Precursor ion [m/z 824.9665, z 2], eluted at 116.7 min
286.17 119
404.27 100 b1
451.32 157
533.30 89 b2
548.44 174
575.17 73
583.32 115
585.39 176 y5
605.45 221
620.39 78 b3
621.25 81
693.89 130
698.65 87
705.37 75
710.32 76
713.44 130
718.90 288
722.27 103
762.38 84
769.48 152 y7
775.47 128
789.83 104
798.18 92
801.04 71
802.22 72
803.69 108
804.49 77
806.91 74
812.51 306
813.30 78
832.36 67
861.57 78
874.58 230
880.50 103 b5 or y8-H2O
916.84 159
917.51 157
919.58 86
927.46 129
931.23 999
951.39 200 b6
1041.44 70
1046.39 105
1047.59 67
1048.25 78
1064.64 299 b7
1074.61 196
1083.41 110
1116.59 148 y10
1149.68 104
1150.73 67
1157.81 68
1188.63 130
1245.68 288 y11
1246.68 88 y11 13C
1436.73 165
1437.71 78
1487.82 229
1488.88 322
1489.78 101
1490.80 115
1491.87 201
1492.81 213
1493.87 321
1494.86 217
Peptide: (+304.21)-VESMEALPILSR (0.90)
Mods: a TMTpro tag on the N-terminus
Monoisotopic mass: 1647.9190 Da
Cleavages seen: 6 of 11
Source protein: Calmodulin-regulated spectrin-associated protein 1 (CAMSAP1, Q5T5Y3)
Protein positions: 1425-1436
Species: Homo sapiens

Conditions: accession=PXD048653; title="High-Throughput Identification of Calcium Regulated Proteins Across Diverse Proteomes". Material from Homo sapiens was analysed. Digestion protease: trypsin. The measurements used Orbitrap Eclipse as the mass spectrometer and CID for fragmentation. Expect fragment mass errors of up to 0.5 m/z.